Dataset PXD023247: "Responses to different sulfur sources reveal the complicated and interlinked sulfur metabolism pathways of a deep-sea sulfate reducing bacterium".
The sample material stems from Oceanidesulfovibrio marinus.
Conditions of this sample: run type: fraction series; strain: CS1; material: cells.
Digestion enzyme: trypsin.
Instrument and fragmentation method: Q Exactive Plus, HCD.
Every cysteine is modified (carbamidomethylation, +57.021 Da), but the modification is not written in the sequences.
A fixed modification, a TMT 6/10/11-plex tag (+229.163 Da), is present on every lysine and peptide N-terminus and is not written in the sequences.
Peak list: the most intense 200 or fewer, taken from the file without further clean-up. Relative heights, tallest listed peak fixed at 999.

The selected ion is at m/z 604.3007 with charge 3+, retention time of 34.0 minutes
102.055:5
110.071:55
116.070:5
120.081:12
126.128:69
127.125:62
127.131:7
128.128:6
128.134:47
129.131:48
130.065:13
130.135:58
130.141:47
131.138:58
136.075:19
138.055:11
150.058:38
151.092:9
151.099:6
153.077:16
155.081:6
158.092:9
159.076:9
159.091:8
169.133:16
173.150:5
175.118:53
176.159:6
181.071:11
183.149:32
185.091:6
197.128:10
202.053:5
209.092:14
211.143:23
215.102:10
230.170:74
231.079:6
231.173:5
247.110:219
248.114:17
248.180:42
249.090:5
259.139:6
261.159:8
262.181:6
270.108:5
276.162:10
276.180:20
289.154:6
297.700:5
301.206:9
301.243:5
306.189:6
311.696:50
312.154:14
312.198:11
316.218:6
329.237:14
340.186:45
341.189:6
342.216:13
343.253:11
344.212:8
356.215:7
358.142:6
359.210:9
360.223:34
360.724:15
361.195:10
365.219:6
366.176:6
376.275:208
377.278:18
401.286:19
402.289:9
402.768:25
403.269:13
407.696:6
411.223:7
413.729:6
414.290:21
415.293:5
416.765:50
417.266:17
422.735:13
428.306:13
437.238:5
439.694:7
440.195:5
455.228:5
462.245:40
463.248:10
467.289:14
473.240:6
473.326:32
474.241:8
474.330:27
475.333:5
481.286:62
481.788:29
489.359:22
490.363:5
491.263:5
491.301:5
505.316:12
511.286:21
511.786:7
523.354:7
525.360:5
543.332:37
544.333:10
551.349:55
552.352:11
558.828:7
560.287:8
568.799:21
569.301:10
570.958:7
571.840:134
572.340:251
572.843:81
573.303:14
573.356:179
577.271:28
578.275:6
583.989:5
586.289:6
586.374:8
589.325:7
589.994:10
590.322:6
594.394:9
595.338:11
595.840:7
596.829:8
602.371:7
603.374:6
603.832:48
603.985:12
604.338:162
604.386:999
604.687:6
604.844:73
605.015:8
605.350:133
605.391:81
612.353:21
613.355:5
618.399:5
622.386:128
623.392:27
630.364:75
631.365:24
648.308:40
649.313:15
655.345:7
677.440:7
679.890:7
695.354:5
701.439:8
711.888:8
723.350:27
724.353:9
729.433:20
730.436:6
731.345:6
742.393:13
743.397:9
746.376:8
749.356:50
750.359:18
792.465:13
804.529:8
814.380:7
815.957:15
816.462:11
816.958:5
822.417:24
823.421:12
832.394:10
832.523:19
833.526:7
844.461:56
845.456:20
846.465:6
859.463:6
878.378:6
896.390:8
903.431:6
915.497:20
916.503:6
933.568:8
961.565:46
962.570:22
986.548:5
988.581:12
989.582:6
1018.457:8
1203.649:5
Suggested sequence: VVDSVDAM[Oxidation]TADWTR
Reliability: almost certain
Molecular formula: C74[13C]4H124N19[15N]O27S; Calculated mass: 1809.8770 Da; Mass error: +1.8 ppm; Explained intensity: 21%; Backbone bonds with an ion: 13 of 13; Protein match: GMP synthase [glutamine-hydrolyzing] (guaA, A0A6M4X9F0); Protein positions: 464-477; Species: Oceanidesulfovibrio marinus; Neutral mass: 1809.880 Da
Fragment annotation: y1 at 175.118, y2 at 276.162, y3 at 462.245, y4 at 577.271, y5 at 648.308, y6 at 749.356, y7 at 896.390, b1 at 329.237, b2 at 428.306, b3 at 543.332, b4 at 630.364, b5 at 729.433, b6 at 844.461, b7 at 915.497, y1-NH3 at 158.092, y2-NH3 at 259.139, y6-H2O at 731.345, y6-H2O^2+ at 366.176, y7-CH4SO at 832.394, y7-H2O at 878.378, y7-H2O^2+ at 439.694, y8-CH4SO at 903.431, y9-CH4SO at 1018.457, b4-H2O at 612.353, a1 at 301.243, a4 at 602.371, a5 at 701.439, a6 at 816.462, W immonium at 159.091, tag ion at 230.170, reporter at 126.128, reporter at 127.125, reporter at 127.131, reporter at 128.128, reporter at 128.134, reporter at 129.131, reporter at 130.135, reporter at 130.141, reporter at 131.138, tag ion isotope at 231.173, y7-H2O^2+ isotope at 440.195, y3 isotope at 463.248, b3 isotope at 544.333, y4 isotope at 578.275, b4-H2O isotope at 613.355, b4 isotope at 631.365, y5 isotope at 649.313, b5 isotope at 730.436, y6 isotope at 750.359, b7 isotope at 916.503
Another precursor seems to contribute: ADGSYVPVDSTIK (3+, m/z 604.01): y1 at 376.275, y2 at 489.359, b4 at 560.287, y4 at 677.440, b5 at 723.350, y5 at 792.465, b6 at 822.417, y7 at 988.581